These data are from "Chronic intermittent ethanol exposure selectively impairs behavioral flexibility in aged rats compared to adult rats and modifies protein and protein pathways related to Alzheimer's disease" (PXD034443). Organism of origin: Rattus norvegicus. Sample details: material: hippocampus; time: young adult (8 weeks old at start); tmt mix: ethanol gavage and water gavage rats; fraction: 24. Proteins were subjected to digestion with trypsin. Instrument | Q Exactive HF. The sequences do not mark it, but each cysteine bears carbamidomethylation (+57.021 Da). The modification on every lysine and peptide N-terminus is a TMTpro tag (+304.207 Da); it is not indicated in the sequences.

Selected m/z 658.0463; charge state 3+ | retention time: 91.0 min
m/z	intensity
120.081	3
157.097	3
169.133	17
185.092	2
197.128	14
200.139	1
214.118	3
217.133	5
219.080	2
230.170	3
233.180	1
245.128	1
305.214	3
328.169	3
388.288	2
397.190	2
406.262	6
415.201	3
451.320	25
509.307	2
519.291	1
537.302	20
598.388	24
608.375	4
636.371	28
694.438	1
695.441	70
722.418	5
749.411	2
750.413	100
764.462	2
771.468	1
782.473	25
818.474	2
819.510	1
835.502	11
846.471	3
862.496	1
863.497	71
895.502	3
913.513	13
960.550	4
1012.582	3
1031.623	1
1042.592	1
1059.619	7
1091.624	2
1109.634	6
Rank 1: TMVNLPVMSPFK
Confidence: very high, 99%
Modified residues: only the fixed ones
Chemical formula: C78[13C]14H152N16[15N]4O22S2
Bonds covered: 11 of 11
Protein: Inositol-trisphosphate 3-kinase A (Itpka, P17105)
Position in protein: 170-181
Precursor neutral mass: 1971.117 Da
Peak identities: 120.081 (Imm-F) | 157.097 (int SP-28) | 169.133 (int PV-28) | 185.092 (int SP) | 197.128 (int PV) | 214.118 (int VN) | 217.133 (int PF-28) | 219.080 (int MS) | 245.128 (int PF) | 305.214 (tag ion) | 328.169 (int PVM) | 406.262 (b1) | 415.201 (int PVMS) | 451.320 (y1) | 509.307 (a2) | 519.291 (b2-18) | 537.302 (b2) | 598.388 (y2) | 608.375 (a3) | 636.371 (b3) | 695.441 (y3) | 722.418 (a4) | 750.413 (b4) | 764.462 (y4-18) | 782.473 (y4) | 835.502 (a5) | 846.471 (b5-17) | 863.497 (b5) | 895.502 (y5-18) | 913.513 (y5) | 960.550 (b6) | 1012.582 (y6) | 1031.623 (a7) | 1042.592 (b7-17) | 1059.619 (b7) | 1091.624 (y7-18) | 1109.634 (y7)